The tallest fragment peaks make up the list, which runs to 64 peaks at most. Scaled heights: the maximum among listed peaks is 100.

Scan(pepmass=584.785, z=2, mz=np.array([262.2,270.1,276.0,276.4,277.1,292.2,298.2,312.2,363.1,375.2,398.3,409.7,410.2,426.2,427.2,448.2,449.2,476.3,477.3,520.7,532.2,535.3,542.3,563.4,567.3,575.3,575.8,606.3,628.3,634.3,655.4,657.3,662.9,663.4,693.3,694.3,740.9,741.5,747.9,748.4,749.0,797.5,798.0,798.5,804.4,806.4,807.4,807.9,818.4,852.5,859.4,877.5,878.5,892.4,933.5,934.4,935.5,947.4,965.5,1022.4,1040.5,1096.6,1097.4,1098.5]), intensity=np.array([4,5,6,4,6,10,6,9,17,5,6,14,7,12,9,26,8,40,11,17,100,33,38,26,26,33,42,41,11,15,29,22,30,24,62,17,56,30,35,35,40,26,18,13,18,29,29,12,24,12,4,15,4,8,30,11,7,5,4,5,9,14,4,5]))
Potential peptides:
  GAYALSASWDK: 99%
Mods: none
Share of listed intensity explained: 34%
Cleavages seen: 9 of 10
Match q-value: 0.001
Source protein: Small ribosomal subunit protein RACK1 (ASC1, P38011)
Residues: 77-87
Observed mass: 1167.555 Da
Peptide ends: one end was not made by the enzyme
Order not fixed by the main ion series: G1-A2
Peak labels:
y2: 262.2
b3: 292.2
b4: 363.1
y3: 448.2
y3 M+1: 449.2
b5: 476.3
b5 M+1: 477.3
y9++: 520.7
y4: 535.3
b6: 563.4
prec-H2O++: 575.8
y5: 606.3
b7: 634.3
y6: 693.3
y6 M+1: 694.3
y7: 806.4
y8-H2O: 859.4
y8: 877.5
y8 M+1: 878.5
b10: 1022.4
y9: 1040.5

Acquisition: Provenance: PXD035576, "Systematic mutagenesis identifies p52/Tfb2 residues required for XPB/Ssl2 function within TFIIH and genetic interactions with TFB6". This one is from Saccharomyces cerevisiae. The sample: material: Rad3-protein A immunoprecipitate (TFIIH) from whole-cell extract; medium: CSM minus leucine; extract: IgG pull-down, TEV elution, trypsin digest. Digestion protease: trypsin. MS/MS acquired on Orbitrap Eclipse. Fragments were measured at unit resolution, so match them within 0.5 m/z.